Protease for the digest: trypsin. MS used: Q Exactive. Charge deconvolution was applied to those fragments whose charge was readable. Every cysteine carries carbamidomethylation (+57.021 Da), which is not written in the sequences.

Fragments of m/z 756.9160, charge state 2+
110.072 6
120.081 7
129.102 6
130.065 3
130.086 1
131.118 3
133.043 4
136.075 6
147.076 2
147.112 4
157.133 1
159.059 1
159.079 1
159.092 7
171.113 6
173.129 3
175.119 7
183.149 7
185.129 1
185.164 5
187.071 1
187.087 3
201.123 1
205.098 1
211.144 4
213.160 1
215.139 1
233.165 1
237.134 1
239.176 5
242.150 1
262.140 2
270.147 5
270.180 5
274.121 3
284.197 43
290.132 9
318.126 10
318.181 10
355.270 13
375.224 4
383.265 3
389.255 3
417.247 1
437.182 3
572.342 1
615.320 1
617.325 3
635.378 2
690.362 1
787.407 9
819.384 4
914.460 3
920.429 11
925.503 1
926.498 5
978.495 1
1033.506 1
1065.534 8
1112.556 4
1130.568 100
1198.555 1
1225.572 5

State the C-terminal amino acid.
Arginine, written R.

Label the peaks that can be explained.
175.119 is y1 +R | 617.325 is y5 | 819.384 is y7 +SD | 920.429 is y8 +T | 1033.506 is y9 +L | 1130.568 is y10 +P | 615.320 is y11 2+ +V | 171.113 is b2 +LG | 284.197 is b3 +L | 383.265 is b4 +V | 1112.556 is y10-H2O | 355.270 is a4 | 183.149 is int(PL-CO) | 185.164 is int(LV-CO) | 211.144 is int(PL) | 213.160 is int(LV) | 215.139 is int(LT) | 270.180 is int(GLV)

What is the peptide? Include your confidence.
LGLVPLTSDEVVDR
Reliability: 99%

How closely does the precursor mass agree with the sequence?
Using the theoretical m/z of 756.9170, one obtains an error of -1.4 ppm.

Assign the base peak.
m/z 1130.568 is identified as y10, representing the last 10 residues (PLTSDEVVDR), charge 1+.

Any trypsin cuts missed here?
No, none.

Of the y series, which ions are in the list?
y1, y5, y7, y8, y9, y10 and y11.